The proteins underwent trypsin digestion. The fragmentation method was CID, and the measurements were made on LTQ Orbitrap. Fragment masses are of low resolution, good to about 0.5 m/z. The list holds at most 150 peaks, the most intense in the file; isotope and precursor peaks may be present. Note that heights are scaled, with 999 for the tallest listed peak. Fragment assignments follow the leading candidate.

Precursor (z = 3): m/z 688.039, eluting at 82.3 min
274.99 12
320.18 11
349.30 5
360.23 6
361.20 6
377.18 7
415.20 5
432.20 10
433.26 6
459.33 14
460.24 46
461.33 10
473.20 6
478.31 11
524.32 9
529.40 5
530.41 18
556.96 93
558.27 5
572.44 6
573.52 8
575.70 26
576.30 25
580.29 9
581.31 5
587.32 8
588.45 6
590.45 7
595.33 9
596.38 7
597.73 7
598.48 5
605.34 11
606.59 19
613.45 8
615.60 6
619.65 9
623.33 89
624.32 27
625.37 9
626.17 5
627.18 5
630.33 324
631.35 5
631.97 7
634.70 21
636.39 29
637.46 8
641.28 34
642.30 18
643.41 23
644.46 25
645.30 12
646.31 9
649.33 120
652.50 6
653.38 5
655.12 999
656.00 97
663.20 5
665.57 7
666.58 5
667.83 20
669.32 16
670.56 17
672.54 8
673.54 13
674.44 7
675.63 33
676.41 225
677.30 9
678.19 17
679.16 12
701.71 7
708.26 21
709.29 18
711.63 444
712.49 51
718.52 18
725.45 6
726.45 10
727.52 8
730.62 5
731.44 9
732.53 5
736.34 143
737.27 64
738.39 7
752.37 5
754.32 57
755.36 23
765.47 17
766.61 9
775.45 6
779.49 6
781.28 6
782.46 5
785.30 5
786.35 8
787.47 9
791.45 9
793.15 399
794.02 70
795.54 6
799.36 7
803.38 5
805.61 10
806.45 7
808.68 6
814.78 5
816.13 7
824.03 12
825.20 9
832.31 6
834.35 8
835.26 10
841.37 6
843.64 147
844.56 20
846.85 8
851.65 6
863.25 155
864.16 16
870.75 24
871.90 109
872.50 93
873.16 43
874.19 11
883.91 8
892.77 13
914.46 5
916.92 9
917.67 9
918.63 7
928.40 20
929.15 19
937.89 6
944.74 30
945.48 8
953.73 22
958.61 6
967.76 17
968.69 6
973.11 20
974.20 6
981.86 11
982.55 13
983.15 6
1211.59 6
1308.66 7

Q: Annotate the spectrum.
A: b(5)-H2O (460.24), b(5)-H2O iso1 (461.33), b(6)-H2O (623.33), b(6)-H2O iso1 (624.32), b(12)-H2O++ or y(18)-H2O+++ (630.33), b(6) (641.28), b(6) iso1 (642.30), y(6) (643.41), y(13)++ or y(19)+++ (655.12), y(14)++ (711.63), b(7)-H2O (736.34), b(7)-H2O iso1 (737.27), b(7) (754.32), b(7) iso1 (755.36), y(15)++ (793.15), y(16)++ (843.64), y(17)-H2O++ (863.25), y(17)++ or b(18)-H2O++ (871.90), y(18)++ (953.73)

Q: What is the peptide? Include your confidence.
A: VGYGTYLPPAEEAAIAGVKR
Certainty: 0.99

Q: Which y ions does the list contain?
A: y6, y14, y15, y16 and y18.

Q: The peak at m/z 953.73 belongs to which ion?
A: The peak at m/z 953.73 is the ion y(18)++, which here means the last 18 residues (YGTYLPPAEEAAIAGVKR), charge 2+.

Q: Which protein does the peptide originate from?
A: Elongation factor 1-gamma (KIW84_040009, A0A9D4X517, Pisum sativum), residues 117 to 136.